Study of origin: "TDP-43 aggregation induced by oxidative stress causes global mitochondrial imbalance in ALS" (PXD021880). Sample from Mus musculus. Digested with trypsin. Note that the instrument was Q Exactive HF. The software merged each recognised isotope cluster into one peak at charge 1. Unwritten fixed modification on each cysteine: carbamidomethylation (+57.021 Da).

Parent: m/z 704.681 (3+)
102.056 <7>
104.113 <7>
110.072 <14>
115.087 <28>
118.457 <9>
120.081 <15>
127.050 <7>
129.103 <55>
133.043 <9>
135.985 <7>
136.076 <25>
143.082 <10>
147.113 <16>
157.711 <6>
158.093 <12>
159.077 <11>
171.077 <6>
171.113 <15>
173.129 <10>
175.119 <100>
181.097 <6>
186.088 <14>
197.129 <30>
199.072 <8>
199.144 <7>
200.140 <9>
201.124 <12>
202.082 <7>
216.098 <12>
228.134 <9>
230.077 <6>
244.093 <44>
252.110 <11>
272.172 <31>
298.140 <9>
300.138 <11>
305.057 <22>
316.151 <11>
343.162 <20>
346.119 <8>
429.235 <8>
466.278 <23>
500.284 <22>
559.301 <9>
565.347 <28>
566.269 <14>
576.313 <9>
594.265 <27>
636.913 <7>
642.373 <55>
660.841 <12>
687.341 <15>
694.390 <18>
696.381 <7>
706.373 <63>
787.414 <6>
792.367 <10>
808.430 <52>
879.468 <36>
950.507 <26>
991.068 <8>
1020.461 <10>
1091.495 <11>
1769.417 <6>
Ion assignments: {"175.12": "y1", "808.43": "y6", "244.09": "b3", "879.47": "y7", "565.35": "y4", "115.09": "int AA-CO", "594.27": "b6", "950.51": "y8", "136.08": "immonium Y", "466.28": "y3", "343.16": "b4", "694.39": "y5", "171.11": "int AV", "110.07": "immonium H", "186.09": "int AN", "566.27": "a6", "158.09": "y1-NH3", "216.10": "a3", "660.84": "y12 2+", "252.11": "int NH", "300.14": "int PMA", "1091.50": "b11", "1020.46": "b10", "143.08": "int AA", "792.37": "b8", "102.06": "immonium E"}
Top candidate: GDAVNHPTPMAAAANEVYKR
Probability correct: 99%
Modifications: none
Theoretical neutral mass: 2111.0218 Da
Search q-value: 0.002
Residues whose order the peaks leave open: G1-A3, N5-H6, P7-T8, P9-M10, Y18-K19